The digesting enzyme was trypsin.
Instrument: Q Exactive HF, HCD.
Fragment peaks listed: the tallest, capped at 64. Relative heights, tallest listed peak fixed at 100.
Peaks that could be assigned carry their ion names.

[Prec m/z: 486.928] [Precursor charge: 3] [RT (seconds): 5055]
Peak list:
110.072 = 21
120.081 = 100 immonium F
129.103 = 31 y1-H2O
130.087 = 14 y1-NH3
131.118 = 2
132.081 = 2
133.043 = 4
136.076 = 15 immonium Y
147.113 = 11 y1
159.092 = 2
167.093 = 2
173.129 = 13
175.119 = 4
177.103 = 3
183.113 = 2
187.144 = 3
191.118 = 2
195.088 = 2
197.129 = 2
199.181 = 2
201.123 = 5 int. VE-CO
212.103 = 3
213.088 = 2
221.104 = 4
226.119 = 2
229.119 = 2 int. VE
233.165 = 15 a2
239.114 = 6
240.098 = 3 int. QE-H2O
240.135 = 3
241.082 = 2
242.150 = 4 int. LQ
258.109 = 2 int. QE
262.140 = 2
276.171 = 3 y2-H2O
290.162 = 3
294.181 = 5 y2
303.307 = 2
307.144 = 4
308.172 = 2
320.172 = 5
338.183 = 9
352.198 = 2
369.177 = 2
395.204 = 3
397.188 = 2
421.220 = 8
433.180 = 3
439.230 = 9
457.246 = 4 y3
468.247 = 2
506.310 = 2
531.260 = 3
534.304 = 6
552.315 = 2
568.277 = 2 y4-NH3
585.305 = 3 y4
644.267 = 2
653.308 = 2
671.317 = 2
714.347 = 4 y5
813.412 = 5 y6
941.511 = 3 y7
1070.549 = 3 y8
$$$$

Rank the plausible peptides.
FLQEKVEQYFK
P(correct): 99%
Lower-ranked matches: none

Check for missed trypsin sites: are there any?
Yes; the enzyme missed 1, after K5.

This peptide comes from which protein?
Presequence protease, mitochondrial (Pitrm1, Q8K411), residues 484 to 494.